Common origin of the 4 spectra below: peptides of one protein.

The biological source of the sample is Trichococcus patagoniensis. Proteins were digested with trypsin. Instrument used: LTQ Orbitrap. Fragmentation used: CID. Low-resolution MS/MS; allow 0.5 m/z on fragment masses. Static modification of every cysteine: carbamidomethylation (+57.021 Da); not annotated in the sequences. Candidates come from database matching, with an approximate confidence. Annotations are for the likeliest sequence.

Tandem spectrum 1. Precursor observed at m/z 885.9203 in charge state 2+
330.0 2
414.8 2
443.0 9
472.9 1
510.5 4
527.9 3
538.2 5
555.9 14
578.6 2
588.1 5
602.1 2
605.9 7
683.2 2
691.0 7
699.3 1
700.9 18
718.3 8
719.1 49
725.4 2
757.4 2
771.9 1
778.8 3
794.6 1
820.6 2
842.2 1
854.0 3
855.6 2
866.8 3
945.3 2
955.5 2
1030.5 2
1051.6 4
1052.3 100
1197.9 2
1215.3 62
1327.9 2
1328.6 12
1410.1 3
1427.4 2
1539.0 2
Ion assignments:
443.0	b4
527.9	a5
538.2	b5-H2O
555.9	b5
691.0	a6
700.9	b6-H2O
719.1	b6
778.8	y13++
1052.3	y9
1215.3	y10
1328.6	y11
Proposed sequence: ITEVLYPDDSNYEGR
Probability correct: 99%

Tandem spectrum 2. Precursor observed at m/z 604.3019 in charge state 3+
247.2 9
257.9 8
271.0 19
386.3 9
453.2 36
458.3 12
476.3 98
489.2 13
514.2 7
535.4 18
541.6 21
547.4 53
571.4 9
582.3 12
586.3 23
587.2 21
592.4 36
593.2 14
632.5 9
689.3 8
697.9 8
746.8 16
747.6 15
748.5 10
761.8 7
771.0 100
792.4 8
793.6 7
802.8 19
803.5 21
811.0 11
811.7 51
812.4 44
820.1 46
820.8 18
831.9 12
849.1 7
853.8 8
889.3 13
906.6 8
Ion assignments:
257.9	y4++
271.0	b3
386.3	y3
453.2	y7++
476.3	b12+++
547.4	y13+++
632.5	y10++
689.3	y11++
771.0	y12++
792.4	y6
820.1	y13++
849.1	y14++
906.6	b8
Proposed sequence: NGVYNSRDIYDKNPR
Probability correct: 99%

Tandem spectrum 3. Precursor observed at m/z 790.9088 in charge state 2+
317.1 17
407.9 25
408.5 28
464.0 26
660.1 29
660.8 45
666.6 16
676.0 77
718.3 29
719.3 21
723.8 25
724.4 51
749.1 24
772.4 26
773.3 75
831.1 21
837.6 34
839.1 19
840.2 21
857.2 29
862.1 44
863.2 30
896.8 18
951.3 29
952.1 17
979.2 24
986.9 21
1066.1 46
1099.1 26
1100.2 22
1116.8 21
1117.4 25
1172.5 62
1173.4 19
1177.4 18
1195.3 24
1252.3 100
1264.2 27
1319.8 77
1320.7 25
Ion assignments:
317.1	y3
464.0	y4
676.0	y12++
724.4	y6
837.6	y7
839.1	b8-H2O
840.2	b8-NH3
857.2	b8
951.3	y8
952.1	y8 iso1
1117.4	b10
1177.4	y10-H2O
1195.3	y10
1252.3	y11
1264.2	b11
Proposed sequence: DNVGEDNIFIFGLK
Probability correct: 99%

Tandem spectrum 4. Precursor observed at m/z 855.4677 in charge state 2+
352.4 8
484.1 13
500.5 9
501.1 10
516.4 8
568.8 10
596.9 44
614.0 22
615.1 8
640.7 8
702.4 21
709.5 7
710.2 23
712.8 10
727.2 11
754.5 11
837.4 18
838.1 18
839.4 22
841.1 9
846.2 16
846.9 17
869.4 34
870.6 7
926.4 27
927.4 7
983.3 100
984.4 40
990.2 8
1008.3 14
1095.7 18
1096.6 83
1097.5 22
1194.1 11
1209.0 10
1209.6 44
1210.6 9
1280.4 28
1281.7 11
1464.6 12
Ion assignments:
484.1	b5-NH3
501.1	b5
614.0	b6
640.7	y13++
702.4	y7
709.5	b7-H2O
710.2	b7-NH3
727.2	b7
754.5	y15++
839.4	y8
846.2	prec-H2O++
926.4	y9
927.4	y9 iso1
983.3	y10
984.4	y10 iso1
1008.3	b10
1096.6	y11
1097.5	y11 iso1
1209.6	y12
1210.6	y12 iso1
1280.4	y13
1464.6	b15
Proposed sequence: MANLAIIGSHSVNGVAR
Probability correct: 99%

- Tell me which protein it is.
  Alpha-1,4 glucan phosphorylase (C8U37_105122, A0A2T5IN29).

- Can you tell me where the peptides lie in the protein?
  ITEVLYPDDSNYEGR (255-269), MANLAIIGSHSVNGVAR (408-424), DNVGEDNIFIFGLK (668-681), NGVYNSRDIYDKNPR (691-705).

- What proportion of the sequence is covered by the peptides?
  The covered part amounts to 61 of 799 residues (8%).